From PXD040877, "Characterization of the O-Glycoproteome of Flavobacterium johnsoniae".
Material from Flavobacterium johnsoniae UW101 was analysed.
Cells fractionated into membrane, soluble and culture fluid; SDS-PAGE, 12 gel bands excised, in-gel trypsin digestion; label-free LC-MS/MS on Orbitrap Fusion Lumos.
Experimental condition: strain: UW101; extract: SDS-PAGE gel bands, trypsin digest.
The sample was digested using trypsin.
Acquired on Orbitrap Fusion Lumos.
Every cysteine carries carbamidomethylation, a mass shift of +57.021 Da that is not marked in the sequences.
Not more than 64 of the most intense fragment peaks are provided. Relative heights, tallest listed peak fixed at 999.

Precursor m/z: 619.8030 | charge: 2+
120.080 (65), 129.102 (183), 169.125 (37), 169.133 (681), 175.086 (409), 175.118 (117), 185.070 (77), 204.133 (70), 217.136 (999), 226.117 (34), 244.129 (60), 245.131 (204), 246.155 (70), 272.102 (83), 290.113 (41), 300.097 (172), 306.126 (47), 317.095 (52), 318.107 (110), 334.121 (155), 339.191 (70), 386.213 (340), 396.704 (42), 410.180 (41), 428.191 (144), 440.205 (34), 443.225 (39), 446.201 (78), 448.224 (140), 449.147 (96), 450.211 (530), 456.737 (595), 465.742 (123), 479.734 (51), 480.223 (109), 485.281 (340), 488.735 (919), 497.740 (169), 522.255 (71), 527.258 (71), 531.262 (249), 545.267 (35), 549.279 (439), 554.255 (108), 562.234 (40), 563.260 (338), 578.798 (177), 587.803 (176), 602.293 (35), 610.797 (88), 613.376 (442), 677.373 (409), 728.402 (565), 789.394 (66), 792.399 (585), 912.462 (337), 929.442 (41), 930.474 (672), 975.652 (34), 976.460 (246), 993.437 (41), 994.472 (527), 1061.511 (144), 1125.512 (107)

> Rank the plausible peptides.
IMW(ox)DKVGM(ox)AR, probability 99%

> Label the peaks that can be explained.
m/z 175.118: y1
m/z 246.155: y2
m/z 450.211: y4
m/z 549.279: y5
m/z 677.373: y6
m/z 339.191: y6++
m/z 792.399: y7
m/z 396.704: y7++
m/z 994.472: y8
m/z 497.740: y8++
m/z 1125.512: y9
m/z 563.260: y9++
m/z 245.131: b2
m/z 562.234: b4
m/z 789.394: b6
m/z 386.213: y4-CH4SO
m/z 485.281: y5-CH4SO
m/z 613.376: y6-CH4SO
m/z 728.402: y7-CH4SO
m/z 930.474: y8-CH4SO
m/z 976.460: y8-H2O
m/z 465.742: y8-CH4SO++
m/z 488.735: y8-H2O++
m/z 1061.511: y9-CH4SO
m/z 531.262: y9-CH4SO++
m/z 554.255: y9-H2O++
m/z 217.136: a2
m/z 587.803: parent-CH4SO++
m/z 610.797: parent-H2O++
m/z 244.129: int. DK
m/z 290.113: int. W(ox)D-CO
m/z 306.126: int. MW(ox)-CO
m/z 318.107: int. W(ox)D
m/z 334.121: int. MW(ox)
m/z 446.201: int. W(ox)DK
m/z 449.147: int. MW(ox)D
m/z 545.267: int. W(ox)DKV